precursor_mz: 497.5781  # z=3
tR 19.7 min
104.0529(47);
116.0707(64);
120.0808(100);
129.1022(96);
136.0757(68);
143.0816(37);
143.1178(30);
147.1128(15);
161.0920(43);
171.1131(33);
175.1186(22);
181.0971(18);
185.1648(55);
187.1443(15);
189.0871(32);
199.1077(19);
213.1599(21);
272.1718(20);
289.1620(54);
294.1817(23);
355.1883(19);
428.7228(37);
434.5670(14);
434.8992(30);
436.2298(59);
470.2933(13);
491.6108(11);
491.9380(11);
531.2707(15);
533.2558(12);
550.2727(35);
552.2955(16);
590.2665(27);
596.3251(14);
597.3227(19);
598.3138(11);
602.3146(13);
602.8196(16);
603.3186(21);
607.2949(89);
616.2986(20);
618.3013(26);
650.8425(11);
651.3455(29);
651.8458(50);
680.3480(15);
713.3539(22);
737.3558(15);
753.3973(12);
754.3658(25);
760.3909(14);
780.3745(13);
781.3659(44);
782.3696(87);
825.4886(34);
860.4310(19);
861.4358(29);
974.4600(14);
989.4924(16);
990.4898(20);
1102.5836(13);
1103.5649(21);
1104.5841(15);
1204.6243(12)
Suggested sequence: MKKEGYFGNFGGR - 0.99
Calculated mass: 1489.7136 Da
Explained intensity: 32%
Backbone bonds with an ion: 9 of 12
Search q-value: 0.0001
From protein: Tryptophan synthase beta chain (trpB, B2ULG9)
Residues: 1-13
Species: Akkermansia muciniphila
Residues whose order the peaks leave open: K3-E4, G5-Y6
Annotation:
F immonium 120.0808
y6 607.2949
Y immonium 136.0757
y4 436.2298
y3 289.1620
M immonium 104.0529
y5 550.2727
y6-NH3 590.2665
y7 754.3658
y1 175.1186
y11^2+ 616.2986
b6 737.3558
y12^2+ 680.3480
y9 974.4600
y5-NH3 533.2558

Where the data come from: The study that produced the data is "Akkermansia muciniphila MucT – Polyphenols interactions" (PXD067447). Source organism: Akkermansia muciniphila ATCC BAA-835. Recorded for this sample: strain: MucT (ATCC BAA-835); material: cells; medium: basal medium; treatment: vehicle control; time: 12 h. Protein cleavage by trypsin. Recorded with HCD fragmentation (instrument: Orbitrap Exploris 480).